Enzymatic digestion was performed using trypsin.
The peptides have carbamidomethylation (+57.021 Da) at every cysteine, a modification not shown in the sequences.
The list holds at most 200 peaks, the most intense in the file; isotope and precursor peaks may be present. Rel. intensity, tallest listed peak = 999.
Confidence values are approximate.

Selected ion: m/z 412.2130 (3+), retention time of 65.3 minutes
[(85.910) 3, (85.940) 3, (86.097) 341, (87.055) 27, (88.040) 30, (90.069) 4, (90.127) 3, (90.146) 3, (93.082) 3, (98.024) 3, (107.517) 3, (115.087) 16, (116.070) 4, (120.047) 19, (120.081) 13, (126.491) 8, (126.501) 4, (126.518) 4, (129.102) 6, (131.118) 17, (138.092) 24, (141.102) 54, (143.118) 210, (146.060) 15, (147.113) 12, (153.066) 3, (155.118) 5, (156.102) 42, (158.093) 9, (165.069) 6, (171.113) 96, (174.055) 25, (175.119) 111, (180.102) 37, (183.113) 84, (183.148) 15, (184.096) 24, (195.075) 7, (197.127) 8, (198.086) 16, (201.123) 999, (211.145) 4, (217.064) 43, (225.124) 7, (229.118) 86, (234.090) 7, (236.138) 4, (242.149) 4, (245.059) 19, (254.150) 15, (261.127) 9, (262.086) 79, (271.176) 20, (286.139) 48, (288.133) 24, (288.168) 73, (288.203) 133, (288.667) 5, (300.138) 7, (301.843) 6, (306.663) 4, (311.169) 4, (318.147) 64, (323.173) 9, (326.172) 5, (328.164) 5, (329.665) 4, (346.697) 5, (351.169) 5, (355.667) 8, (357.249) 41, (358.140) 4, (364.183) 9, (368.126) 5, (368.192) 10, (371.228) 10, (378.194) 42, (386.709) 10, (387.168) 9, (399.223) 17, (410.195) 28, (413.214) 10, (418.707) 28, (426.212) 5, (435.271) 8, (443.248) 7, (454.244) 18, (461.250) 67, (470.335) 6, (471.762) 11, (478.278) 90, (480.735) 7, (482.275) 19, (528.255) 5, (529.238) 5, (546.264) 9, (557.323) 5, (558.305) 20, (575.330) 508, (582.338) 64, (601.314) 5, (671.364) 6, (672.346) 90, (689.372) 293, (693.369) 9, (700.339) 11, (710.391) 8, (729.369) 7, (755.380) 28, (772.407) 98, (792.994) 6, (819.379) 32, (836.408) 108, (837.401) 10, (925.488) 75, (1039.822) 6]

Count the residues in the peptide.
Length: 10 residues.

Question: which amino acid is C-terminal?
Arginine, written R.

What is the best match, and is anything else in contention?
DLGLM[Oxidation]NPW[Trp->Kynurenin]LR
ID confidence: good, 90%
Runners-up: nothing close

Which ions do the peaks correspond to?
{"201.123": "a_2", "575.330": "y_4", "86.097": "L/I immonium", "689.372": "y_5", "143.118": "internal LG-CO", "288.203": "y_2", "175.119": "y_1", "836.408": "y_6", "772.407": "y_6-CH4SO", "171.113": "internal LG", "672.346": "y_5-NH3", "478.278": "y_3", "229.118": "b_2", "262.086": "internal M[Oxidation]N", "288.168": "y_4^2", "461.250": "y_3-NH3", "318.147": "internal GLM[Oxidation]", "286.139": "b_3", "819.379": "y_6-NH3", "88.040": "a_1", "410.195": "y_6-NH3^2", "418.707": "y_6^2", "87.055": "N immonium", "288.133": "internal PW[Trp->Kynurenin]", "558.305": "y_4-NH3", "271.176": "y_2-NH3", "399.223": "b_4", "371.228": "a_4", "386.709": "y_6-CH4SO^2", "261.127": "internal LM[Oxidation]", "546.264": "b_5", "158.093": "y_1-NH3", "234.090": "internal M[Oxidation]N-CO", "288.667": "y_4^2 iso1", "557.323": "y_4-H2O"}

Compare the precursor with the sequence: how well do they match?
The calculated m/z is 412.2131, so the error is -0.3 ppm.

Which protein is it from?
Carbonic anhydrase (cas2, C1L336), residues 185 to 194.

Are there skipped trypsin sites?
It has none.